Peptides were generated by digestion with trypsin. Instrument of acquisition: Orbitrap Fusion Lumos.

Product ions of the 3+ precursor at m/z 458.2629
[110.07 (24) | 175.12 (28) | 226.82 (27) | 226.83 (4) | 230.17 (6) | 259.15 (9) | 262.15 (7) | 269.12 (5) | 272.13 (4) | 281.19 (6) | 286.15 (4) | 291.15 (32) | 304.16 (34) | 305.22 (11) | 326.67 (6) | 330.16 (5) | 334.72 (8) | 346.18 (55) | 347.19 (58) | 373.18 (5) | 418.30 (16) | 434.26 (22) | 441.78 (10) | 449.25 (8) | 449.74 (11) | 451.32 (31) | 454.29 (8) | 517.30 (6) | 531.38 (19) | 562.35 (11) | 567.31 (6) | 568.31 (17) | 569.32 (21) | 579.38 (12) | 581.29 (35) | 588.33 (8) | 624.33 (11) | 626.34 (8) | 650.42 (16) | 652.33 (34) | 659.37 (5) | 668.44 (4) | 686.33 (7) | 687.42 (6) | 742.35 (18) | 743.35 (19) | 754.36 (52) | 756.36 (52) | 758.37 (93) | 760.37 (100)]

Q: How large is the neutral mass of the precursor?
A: Subtract 1.00728 from the m/z and multiply the result by 3: 1371.767 Da.

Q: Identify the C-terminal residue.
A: K, lysine.

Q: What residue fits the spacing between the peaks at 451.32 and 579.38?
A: The gap comes to 128.06. The residue that fits is glutamine (Q), residue mass 128.06.

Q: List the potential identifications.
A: (+304.21)-EM(+15.99)AAAQK(+304.21) - very high, 99%

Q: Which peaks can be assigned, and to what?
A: 305.22 -> cleaved tag, 434.26 -> b1+, 451.32 -> y1+, 517.30 -> b2-CH4SO+, 562.35 -> y2-NH3+, 579.38 -> y2+, 581.29 -> b2+, 588.33 -> b3-CH4SO+, 624.33 -> a3+, 650.42 -> y3+, 652.33 -> b3+, 659.37 -> b4-CH4SO+

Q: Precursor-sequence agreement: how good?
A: Since the calculated m/z is 458.2632, the error works out to -0.6 ppm.